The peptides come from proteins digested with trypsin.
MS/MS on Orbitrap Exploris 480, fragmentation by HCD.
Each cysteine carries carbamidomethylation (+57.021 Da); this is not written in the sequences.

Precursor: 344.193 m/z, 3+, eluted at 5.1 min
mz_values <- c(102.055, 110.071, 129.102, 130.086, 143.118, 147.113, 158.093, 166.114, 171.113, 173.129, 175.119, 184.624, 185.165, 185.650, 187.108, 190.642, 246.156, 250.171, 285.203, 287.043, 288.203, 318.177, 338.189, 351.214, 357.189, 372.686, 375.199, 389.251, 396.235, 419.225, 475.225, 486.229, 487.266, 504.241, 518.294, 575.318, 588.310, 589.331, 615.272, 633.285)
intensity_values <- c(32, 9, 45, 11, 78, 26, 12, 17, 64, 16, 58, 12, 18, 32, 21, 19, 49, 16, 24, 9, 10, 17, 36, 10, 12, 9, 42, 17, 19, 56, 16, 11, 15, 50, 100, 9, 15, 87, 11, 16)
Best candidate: RKLEEEAR
How sure: firm, 99%
Explained intensity: 33%; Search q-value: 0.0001; Neutral mass: 1029.557 Da; Order taken from the database: R1-K2
Marked peaks: 102.055 (imm E), 158.093 (y(1)-NH3), 175.119 (y(1)), 190.642 (b(3)-H2O++), 246.156 (y(2)), 285.203 (b(2)), 338.189 (prec-H2O+++), 357.189 (y(3)-H2O), 375.199 (y(3)), 486.229 (y(4)-H2O), 504.241 (y(4)), 615.272 (y(5)-H2O), 633.285 (y(5))